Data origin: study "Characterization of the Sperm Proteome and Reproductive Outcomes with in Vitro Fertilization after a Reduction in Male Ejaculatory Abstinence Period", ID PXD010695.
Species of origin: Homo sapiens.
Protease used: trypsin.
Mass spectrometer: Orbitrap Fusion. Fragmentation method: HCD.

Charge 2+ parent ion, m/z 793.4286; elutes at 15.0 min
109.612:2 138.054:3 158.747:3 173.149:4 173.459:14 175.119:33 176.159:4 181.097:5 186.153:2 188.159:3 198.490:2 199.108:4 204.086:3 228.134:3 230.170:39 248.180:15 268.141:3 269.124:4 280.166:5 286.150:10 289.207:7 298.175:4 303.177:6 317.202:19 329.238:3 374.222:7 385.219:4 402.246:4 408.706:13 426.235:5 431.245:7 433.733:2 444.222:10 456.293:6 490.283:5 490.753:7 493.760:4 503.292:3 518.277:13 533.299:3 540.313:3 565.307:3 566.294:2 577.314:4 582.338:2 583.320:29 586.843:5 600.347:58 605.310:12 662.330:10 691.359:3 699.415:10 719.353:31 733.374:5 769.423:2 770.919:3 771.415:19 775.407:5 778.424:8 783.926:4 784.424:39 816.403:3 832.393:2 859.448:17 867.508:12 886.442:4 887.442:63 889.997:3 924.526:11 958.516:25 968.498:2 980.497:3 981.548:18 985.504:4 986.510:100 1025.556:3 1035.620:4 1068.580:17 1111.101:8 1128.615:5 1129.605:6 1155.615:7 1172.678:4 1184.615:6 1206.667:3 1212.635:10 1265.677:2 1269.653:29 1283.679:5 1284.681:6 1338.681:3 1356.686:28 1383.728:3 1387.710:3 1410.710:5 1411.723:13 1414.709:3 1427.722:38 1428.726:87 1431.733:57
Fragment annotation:
175.119,y1 +R
303.177,y2 +Q
402.246,y3 +V
503.292,y4 +T
600.347,y5 +P
699.415,y6 +V
867.508,y8 +PA
924.526,y9 +G
981.548,y10 +G
1068.580,y11 +S
1155.615,y12 +S
1212.635,y13 +G
1269.653,y14 +G
317.202,b1 +(+229.16)-S
374.222,b2 +G
431.245,b3 +G
518.277,b4 +S
605.310,b5 +S
662.330,b6 +G
719.353,b7 +G
816.403,b8 +P
887.442,b9 +A
986.510,b10 +V
1184.615,b12 +PT
1283.679,b13 +V
286.150,y2-17
385.219,y3-17
582.338,y5-18
583.320,y5-17
968.498,b10-18
1265.677,b13-18
289.207,a1
490.283,a4
577.314,a5
691.359,a7
859.448,a9
958.516,a10
784.424,precursor-18(2+)
181.097,int. PT-18
199.108,int. PT
228.134,int. VQ
280.166,int. VPT-18
298.175,int. VPT
426.235,int. PTVQ
230.170,tag ion
1284.681,b13 13C
Candidate: (+229.16)-SGGSSGGPAVPTVQR (prob. 99%)
Mods: a TMT 6/10/11-plex tag on the N-terminus
Calculated monoisotopic mass: 1584.8423 Da
Explained intensity: 61%
Bond coverage: 14 of 14
Measured neutral mass: 1584.843 Da
Specificity: one end was not made by the enzyme